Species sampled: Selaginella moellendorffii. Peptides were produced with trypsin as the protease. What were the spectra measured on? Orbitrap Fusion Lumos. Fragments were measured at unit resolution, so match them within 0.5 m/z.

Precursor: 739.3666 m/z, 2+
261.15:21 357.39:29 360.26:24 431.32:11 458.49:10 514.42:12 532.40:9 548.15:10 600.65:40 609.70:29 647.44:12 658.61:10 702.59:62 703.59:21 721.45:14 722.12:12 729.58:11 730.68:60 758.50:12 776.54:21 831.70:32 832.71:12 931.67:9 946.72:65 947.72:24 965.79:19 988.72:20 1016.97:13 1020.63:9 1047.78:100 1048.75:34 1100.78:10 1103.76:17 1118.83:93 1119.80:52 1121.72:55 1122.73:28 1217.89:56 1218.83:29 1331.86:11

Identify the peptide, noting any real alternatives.
#1 MEVATDEPFTPIK (confidence 99%)

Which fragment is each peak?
[(357.39, "y3"), (458.49, "y4"), (702.59, "y6"), (831.70, "y7"), (946.72, "y8"), (1047.78, "y9"), (1118.83, "y10"), (1217.89, "y11"), (609.70, "y11 2+"), (360.26, "b3"), (431.32, "b4"), (532.40, "b5"), (647.44, "b6"), (776.54, "b7"), (1020.63, "b9"), (1121.72, "b10"), (1331.86, "b12"), (1100.78, "y10-H2O"), (600.65, "y11-H2O 2+"), (514.42, "b5-H2O"), (758.50, "b7-H2O"), (1103.76, "b10-H2O"), (730.68, "precursor-H2O 2+"), (703.59, "y6 isotope"), (832.71, "y7 isotope"), (947.72, "y8 isotope"), (1048.75, "y9 isotope"), (1119.80, "y10 isotope"), (1122.73, "b10 isotope")]

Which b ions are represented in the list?
b3, b4, b5, b6, b7, b9, b10 and b12.

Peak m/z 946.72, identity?
mz=946.72; ion=y8; description=the last 8 residues (DEPFTPIK), charge 1+

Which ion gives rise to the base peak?
Ion: y9. m/z: 1047.78. Corresponds to the last 9 residues (TDEPFTPIK), charge 1+.